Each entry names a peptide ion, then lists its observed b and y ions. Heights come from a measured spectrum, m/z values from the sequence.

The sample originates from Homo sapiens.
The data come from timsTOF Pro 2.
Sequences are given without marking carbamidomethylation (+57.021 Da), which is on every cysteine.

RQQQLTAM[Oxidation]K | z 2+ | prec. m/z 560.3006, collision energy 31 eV
294.148 = 29 "y2",
365.185 = 36 "y3",
413.226 = 47 "b3",
466.233 = 47 "y4",
541.284 = 40 "b4",
654.368 = 100 "b5",
707.376 = 28 "y6",
755.416 = 47 "b6",
826.453 = 53 "b7",
963.493 = 41 "y8",
973.488 = 47 "b8"

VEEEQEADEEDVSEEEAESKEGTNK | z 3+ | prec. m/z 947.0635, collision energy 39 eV
229.118 = 100 "b2",
358.161 = 31 "b3",
487.203 = 64 "b4",
744.305 = 33 "b6",
768.855 = 64 "y14++",
890.890 = 84 "y16++",
1012.924 = 53 "y18++",
1112.964 = 47 "y20++",
1176.994 = 49 "y21++",
1241.515 = 50 "y22++",
1306.036 = 43 "y23++"

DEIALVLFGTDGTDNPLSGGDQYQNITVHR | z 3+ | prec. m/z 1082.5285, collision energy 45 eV
245.077 = 94 "b2",
358.161 = 47 "b3",
429.198 = 39 "b4",
512.294 = 40 "y4",
542.282 = 51 "b5",
625.378 = 27 "y5",
641.350 = 77 "b6",
694.339 = 44 "y12++",
754.435 = 50 "b7",
842.924 = 33 "y15++",
901.503 = 100 "b8",
957.459 = 47 "y17++",
1030.543 = 46 "y8",
1059.572 = 50 "b10",
1094.007 = 47 "y20++",
1144.531 = 57 "y21++",
1173.041 = 36 "y22++",
1174.599 = 30 "b11",
1246.575 = 67 "y23++",
1303.118 = 91 "y24++",
1330.650 = 24 "y11",
1352.652 = 44 "y25++",
1409.194 = 33 "y26++",
1444.712 = 46 "y27++"

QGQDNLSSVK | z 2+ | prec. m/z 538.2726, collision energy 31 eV
333.213 = 69 "y3",
420.245 = 100 "y4",
429.173 = 56 "b4",
533.329 = 60 "y5",
543.216 = 49 "b5",
647.372 = 76 "y6",
762.399 = 76 "y7",
890.458 = 55 "y8",
929.432 = 29 "b9",
947.479 = 46 "y9"

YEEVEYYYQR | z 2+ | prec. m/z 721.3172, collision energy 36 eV
293.113 = 97 "b2",
303.178 = 34 "y2",
422.156 = 60 "b3",
466.241 = 67 "y3",
521.224 = 94 "b4",
629.304 = 39 "y4",
650.267 = 100 "b5",
792.367 = 53 "y5",
921.410 = 31 "y6",
976.393 = 51 "b7",
1020.479 = 57 "y7",
1149.521 = 32 "y8",
1278.564 = 36 "y9"

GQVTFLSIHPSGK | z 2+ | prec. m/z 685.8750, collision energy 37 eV
285.156 = 52 "b3",
386.203 = 93 "b4",
388.219 = 83 "y4",
525.278 = 52 "y5",
533.272 = 66 "b5",
638.362 = 75 "y6",
725.394 = 100 "y7",
733.388 = 91 "b7",
838.478 = 39 "y8",
983.531 = 33 "b9",
985.547 = 27 "y9",
1086.594 = 75 "y10",
1167.616 = 65 "b11",
1185.663 = 51 "y11"

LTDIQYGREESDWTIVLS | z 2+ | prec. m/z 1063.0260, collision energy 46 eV
219.134 = 61 "y2",
318.202 = 58 "y3",
532.334 = 18 "y5",
571.309 = 100 "b5",
734.372 = 57 "b6",
947.495 = 50 "b8",
1205.580 = 75 "b10",
1292.612 = 62 "b11",
1554.743 = 51 "y13"

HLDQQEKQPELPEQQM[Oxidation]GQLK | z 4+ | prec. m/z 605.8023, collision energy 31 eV
494.236 = 88 "b4",
504.249 = 66 "b8++",
537.766 = 70 "y9++",
592.312 = 53 "y5",
617.297 = 91 "b10++",
673.839 = 100 "b11++",
707.356 = 48 "y12++",
720.371 = 60 "y6",
751.337 = 36 "b6",
848.429 = 61 "y7",
879.432 = 53 "b7",
977.472 = 60 "y8",
1007.490 = 45 "b8",
1074.525 = 81 "y9"

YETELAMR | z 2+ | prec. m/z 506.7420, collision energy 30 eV
293.113 = 16 "b2",
306.159 = 20 "y2",
377.197 = 21 "y3",
490.281 = 43 "y4",
619.323 = 31 "y5",
636.288 = 19 "b5",
720.371 = 100 "y6",
849.413 = 44 "y7"